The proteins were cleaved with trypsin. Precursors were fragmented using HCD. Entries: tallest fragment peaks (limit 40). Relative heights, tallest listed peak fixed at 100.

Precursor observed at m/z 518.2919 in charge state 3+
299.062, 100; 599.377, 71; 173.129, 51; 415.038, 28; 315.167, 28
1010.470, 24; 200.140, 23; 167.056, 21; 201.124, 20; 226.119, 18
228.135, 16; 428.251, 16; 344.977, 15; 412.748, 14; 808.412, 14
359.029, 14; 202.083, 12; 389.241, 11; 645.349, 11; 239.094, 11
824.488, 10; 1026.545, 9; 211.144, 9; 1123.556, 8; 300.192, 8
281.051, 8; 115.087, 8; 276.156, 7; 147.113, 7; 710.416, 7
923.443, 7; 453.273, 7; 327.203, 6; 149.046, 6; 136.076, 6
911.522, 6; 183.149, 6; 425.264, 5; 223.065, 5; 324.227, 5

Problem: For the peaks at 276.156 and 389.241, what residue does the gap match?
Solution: Observed 113.085, residue mass 113.084, matched to leucine or isoleucine (L/I).

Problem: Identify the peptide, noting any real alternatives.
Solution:
1. SLNLVDSPQPLLEK 99%

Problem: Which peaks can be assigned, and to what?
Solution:
| m/z | ion |
|---|---|
| 147.113 | y1+ |
| 276.156 | y2+ |
| 389.241 | y3+ |
| 599.377 | y5+ |
| 300.192 | y5++ |
| 824.488 | y7+ |
| 412.748 | y7++ |
| 911.522 | y8+ |
| 1026.545 | y9+ |
| 201.124 | b2+ |
| 315.167 | b3+ |
| 428.251 | b4+ |
| 710.416 | y6-NH3+ |
| 173.129 | a2+ |
| 183.149 | internal PL-CO |
| 200.140 | internal LN-CO |
| 211.144 | internal PL |
| 226.119 | internal PQ |
| 228.135 | internal LN |
| 324.227 | internal PLL |
| 327.203 | internal NLV |
| 453.273 | internal PLLE |

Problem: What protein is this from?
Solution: Phosphorylase b kinase regulatory subunit alpha, liver isoform (PHKA2, P46019), residues 729 to 742.

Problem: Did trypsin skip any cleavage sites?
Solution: Missed sites: 0.